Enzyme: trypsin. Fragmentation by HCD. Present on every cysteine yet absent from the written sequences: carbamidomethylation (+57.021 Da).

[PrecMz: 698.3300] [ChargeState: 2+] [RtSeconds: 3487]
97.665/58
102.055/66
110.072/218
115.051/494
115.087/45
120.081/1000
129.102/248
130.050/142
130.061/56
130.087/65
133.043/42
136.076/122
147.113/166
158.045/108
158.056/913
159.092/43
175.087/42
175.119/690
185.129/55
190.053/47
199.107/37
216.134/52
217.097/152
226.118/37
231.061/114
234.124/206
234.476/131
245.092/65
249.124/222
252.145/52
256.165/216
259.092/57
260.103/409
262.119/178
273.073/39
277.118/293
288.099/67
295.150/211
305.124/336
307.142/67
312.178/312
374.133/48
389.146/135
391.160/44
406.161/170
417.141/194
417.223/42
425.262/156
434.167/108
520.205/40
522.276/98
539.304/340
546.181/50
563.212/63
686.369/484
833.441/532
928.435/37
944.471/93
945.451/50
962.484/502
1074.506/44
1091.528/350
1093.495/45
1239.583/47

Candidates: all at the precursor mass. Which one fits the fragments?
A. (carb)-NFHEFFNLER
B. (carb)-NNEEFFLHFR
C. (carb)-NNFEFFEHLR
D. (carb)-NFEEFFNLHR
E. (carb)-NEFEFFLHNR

(carb)-NFEEFFNLHR (D). The b and y ion matches total 4 for A, 2 for B, 3 for C, 13 for D and 9 for E.

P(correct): 90%
Fragment ions: 102.055 -> Imm-E, 110.072 -> Imm-H, 120.081 -> Imm-F, 130.061 -> a1, 158.056 -> b1, 175.119 -> y1, 234.124 -> internal FN-CO, 249.124 -> internal FE-CO, 259.092 -> internal EE, 262.119 -> internal FN, 277.118 -> internal FE, 288.099 -> b2-NH3, 295.150 -> y2-NH3, 305.124 -> b2, 312.178 -> y2, 406.161 -> internal FEE, 417.141 -> b3-NH3, 417.223 -> y6++, 425.262 -> y3, 434.167 -> b3, 522.276 -> y4-NH3, 539.304 -> y4, 546.181 -> b4-NH3, 563.212 -> b4, 686.369 -> y5, 833.441 -> y6, 944.471 -> y7-H2O, 945.451 -> y7-NH3, 962.484 -> y7, 1074.506 -> y8-NH3, 1091.528 -> y8